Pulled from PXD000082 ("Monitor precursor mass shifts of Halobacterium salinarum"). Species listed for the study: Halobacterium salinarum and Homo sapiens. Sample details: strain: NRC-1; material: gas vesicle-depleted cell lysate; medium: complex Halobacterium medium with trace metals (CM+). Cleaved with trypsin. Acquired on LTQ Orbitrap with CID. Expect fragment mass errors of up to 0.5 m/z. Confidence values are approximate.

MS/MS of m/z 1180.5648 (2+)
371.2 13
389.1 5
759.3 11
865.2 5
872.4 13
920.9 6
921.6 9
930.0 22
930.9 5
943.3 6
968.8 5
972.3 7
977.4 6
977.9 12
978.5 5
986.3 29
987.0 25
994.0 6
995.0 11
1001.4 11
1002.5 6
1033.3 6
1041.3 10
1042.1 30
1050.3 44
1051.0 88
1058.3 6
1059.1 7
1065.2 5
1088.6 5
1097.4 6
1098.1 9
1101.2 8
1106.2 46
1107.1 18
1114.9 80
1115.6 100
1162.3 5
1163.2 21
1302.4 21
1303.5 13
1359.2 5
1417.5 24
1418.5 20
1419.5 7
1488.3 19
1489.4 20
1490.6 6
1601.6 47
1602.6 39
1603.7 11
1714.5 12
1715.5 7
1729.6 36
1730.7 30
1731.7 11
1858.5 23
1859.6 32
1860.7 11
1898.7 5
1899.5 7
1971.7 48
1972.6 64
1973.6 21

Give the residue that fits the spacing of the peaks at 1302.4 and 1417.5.
The distance between the peaks is 115.1, which fits the residue mass of aspartate (D), 115.0.

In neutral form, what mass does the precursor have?
2359.115 Da [(m/z − 1.00728) × 2].

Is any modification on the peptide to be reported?
No, there is none to report.

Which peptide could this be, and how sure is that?
VHPQPSPEEWDDALQEIQEL
Certainty: strong

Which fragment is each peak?
389.1: y(3)
759.3: y(6)
865.2: b(15)++
872.4: y(7) or b(8)
930.0: b(16)++
943.3: y(8)
986.3: b(17)++
1001.4: b(9)
1002.5: b(9) M+1
1041.3: y(9)-NH3 or b(18)-H2O++
1050.3: b(18)++
1058.3: y(9)
1114.9: b(19)++
1302.4: b(11)
1303.5: b(11) M+1
1417.5: b(12)
1418.5: b(12) M+1
1488.3: b(13) or y(12)
1601.6: b(14)
1602.6: b(14) M+1
1714.5: y(14)
1715.5: y(14) M+1
1729.6: b(15)
1730.7: b(15) M+1
1858.5: b(16)
1859.6: b(16) M+1
1898.7: y(16)
1899.5: y(16) M+1
1971.7: b(17)
1972.6: b(17) M+1

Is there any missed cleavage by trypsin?
It has none.